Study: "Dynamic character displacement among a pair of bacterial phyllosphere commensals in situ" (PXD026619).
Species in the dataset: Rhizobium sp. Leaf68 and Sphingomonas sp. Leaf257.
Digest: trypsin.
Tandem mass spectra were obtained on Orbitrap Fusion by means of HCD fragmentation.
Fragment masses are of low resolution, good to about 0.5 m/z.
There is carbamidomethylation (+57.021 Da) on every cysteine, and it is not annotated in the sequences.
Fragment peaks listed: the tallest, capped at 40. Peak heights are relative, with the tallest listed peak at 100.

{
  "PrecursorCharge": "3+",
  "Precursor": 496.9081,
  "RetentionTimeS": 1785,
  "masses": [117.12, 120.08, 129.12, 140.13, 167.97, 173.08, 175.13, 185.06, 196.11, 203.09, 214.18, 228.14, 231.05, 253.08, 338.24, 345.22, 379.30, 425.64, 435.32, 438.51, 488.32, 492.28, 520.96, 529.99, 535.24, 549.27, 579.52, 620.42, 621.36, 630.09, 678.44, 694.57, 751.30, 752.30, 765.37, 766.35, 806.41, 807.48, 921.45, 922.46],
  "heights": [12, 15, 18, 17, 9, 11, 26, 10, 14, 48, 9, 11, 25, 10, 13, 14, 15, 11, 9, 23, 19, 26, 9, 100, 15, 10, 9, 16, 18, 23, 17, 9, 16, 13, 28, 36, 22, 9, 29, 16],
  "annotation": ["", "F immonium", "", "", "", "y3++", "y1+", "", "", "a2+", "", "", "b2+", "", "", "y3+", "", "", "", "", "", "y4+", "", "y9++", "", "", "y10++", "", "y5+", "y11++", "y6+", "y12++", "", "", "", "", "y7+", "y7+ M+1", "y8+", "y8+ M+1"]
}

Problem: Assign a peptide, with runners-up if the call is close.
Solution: TETVHDQGEFAVR [0.99]

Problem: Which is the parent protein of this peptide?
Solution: Transcription-repair-coupling factor (mfd, A0A7Y7UQJ0, Sphingomonas sanguinis), residues 153 to 165.

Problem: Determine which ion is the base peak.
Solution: m/z 529.99 corresponds to y9++, i.e. the last 9 residues (HDQGEFAVR), charge 2+.